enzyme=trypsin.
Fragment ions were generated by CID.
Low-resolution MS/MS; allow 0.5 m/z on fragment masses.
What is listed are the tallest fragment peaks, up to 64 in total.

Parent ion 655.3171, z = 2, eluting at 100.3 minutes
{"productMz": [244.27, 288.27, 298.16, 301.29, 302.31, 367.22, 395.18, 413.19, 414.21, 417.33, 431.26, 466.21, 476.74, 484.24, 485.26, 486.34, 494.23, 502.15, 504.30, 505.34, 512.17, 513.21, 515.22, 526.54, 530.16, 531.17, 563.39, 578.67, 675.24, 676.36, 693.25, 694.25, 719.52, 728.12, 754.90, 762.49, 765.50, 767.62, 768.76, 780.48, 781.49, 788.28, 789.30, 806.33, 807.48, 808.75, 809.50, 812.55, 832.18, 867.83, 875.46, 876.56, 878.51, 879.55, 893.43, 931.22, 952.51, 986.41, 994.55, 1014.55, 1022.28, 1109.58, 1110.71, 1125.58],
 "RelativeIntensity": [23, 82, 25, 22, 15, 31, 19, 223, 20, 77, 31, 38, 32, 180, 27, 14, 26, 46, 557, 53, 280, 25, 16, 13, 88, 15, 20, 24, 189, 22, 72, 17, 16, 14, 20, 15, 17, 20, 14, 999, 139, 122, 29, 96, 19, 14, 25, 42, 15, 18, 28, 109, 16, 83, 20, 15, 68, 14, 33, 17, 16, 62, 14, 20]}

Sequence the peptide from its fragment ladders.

Taking the precursor at m/z 655.3171 with its charge of 2+, we get a neutral mass of 1308.620 Da.

Stepping through the y ions from the C-terminus, beginning from water plus a proton (19.018):
y2 288.27: +269.25 = a gap consistent with L/I + R
y3 417.33: +129.06 = E
y4 504.30: +86.97 = S
y6 780.48: +276.18 = a gap consistent with E + F, or E + M(+15.99), or L/I + Y
y7 879.55: +99.07 = V
y8 994.55: +115.00 = D
y9 1109.58: +115.03 = D
Remaining mass between the last y ion and MH+: 200.05 = a gap consistent with A + E, or L/I + S, or T + V

Stepping through the b ions from the N-terminus, beginning from a proton (1.007):
b? 431.26: +430.25 = an unresolved gap
b? 530.16: +98.90 = V
b? 693.25: +163.09 = Y
b? 806.33: +113.08 = L/I
b? 893.43: +87.10 = S
Gap from the last b ion to MH+ - H2O: 398.19 = an unresolved gap

So far the sequence reads <gap 200.05>DDVYLSE<gap 269.25>, with masses in place of the unread parts. Mass does not tell L from I, so L stands for either.

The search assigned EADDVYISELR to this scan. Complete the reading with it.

- EA: calculated 200.080, observed 200.05
- LR: calculated 269.185, observed 269.25
The peptide's calculated mass is 1308.620 Da.

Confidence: 99%
Peak identities:
288.27	y2+
417.33	y3+
504.30	y4+
780.48	y6+
879.55	y7+
994.55	y8+
1109.58	y9+
431.26	b4+
530.16	b5+
693.25	b6+
806.33	b7+
893.43	b8+
298.16	b3-H2O+
413.19	b4-H2O+
512.17	b5-H2O+
675.24	b6-H2O+
788.28	b7-H2O+
875.46	b8-H2O+
502.15	a5+
414.21	b4-H2O+ isotope
505.34	y4+ isotope
513.21	b5-H2O+ isotope
531.17	b5+ isotope
676.36	b6-H2O+ isotope
694.25	b6+ isotope
781.49	y6+ isotope
789.30	b7-H2O+ isotope
807.48	b7+ isotope
1110.71	y9+ isotope